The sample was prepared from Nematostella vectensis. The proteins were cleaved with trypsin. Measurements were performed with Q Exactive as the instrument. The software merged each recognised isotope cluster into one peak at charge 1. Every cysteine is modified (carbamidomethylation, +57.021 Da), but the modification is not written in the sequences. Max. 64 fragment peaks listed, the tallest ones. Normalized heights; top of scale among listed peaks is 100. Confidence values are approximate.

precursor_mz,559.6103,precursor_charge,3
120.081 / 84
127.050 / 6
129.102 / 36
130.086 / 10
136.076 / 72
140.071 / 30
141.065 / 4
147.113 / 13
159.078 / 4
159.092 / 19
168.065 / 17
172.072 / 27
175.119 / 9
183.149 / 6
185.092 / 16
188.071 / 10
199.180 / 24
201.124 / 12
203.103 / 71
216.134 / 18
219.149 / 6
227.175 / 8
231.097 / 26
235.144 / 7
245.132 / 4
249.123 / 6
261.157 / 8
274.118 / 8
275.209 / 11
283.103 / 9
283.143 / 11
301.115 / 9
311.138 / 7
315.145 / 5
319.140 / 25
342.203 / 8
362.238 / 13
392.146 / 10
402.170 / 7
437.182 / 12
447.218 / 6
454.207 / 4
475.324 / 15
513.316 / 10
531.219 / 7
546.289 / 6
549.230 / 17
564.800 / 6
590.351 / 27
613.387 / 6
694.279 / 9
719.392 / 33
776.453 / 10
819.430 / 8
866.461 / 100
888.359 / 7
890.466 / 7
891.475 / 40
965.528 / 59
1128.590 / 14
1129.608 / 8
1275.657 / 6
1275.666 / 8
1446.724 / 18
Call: TEGNFYVFEDLSKK (very strong)
Modifications: none | Elemental formula: C77H113N17O25 | Monoisotopic mass: 1675.8094 Da | Share of listed intensity explained: 70% | Measured neutral mass: 1675.809 Da | Residues whose order the peaks leave open: T1-E2, G3-N4
Matched peaks:
immonium F	120.081
y(1)-H2O	129.102
y(1)-NH3	130.086
immonium Y	136.076
y(1)	147.113
internal GN	172.072
internal LS	201.124
a(2)	203.103
internal SK	216.134
b(2)	231.097
y(2)	275.209
internal EGN-H2O	283.103
internal FY-CO	283.143
internal EGN	301.115
internal FY	311.138
internal GNF	319.140
y(3)	362.238
internal FED	392.146
y(4)	475.324
b(5)-H2O	531.219
b(5)	549.230
y(9)++	564.800
y(5)	590.351
b(6)-H2O	694.279
y(6)	719.392
y(7)	866.461
y(8)	965.528
y(9)	1128.590
y(10)	1275.666
y(12)	1446.724